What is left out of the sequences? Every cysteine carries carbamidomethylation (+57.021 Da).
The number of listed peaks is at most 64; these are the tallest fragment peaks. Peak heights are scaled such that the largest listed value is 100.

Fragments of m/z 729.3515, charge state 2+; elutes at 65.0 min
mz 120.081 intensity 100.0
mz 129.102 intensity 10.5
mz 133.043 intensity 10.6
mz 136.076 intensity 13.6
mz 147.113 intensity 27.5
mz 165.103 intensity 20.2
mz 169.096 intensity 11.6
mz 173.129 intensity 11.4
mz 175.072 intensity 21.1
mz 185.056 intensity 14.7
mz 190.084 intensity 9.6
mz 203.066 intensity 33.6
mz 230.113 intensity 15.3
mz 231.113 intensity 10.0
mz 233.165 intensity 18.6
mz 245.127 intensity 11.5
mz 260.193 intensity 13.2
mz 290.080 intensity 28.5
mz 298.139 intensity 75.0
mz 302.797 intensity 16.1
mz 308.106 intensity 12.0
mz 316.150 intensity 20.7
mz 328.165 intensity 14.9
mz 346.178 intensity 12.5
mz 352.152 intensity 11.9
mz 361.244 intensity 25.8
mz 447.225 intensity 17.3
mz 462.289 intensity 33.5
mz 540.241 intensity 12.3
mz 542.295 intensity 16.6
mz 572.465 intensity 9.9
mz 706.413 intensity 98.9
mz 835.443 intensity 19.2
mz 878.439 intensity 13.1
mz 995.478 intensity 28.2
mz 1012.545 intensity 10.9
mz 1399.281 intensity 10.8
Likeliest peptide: DSLFCEPFTTLK [99%]
Elemental formula: C66H100N14O21S; Monoisotopic mass: 1456.6908 Da; Matched intensity: 75%; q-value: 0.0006; Protein: Endosomal membrane protein (PROFUN_00969, A0A2P6N4B8); Location: 367-378; Protein's organism: Planoprotostelium fungivorum; Precursor neutral mass: 1456.688 Da; Stretches of unproven order: D1-S2, P7-F8
Fragment ions: 120.081: imm. F; 129.102: y(1)-H2O; 133.043: imm. C(cam); 147.113: y(1); 175.072: a(2); 185.056: b(2)-H2O; 203.066: b(2); 245.127: internal PF; 260.193: y(2); 290.080: internal CE; 298.139: b(3)-H2O; 308.106: internal FC; 316.150: b(3); 328.165: internal PFT-H2O; 346.178: internal PFT; 361.244: y(3); 447.225: internal PFTT; 462.289: y(4); 706.413: y(6); 835.443: y(7); 995.478: y(8)

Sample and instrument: The study covers Lodderomyces parapsilosis and Planoprotostelium fungivorum. Recorded for this sample: material: amoeba trophozoite cytoplasmic granules; medium: 2 mM phosphate buffer with Candida parapsilosis as food; extract: 2% acetic acid extract of membrane pellet, 10 kDa concentrated. The protease here was trypsin. The spectra were recorded on Q Exactive HF.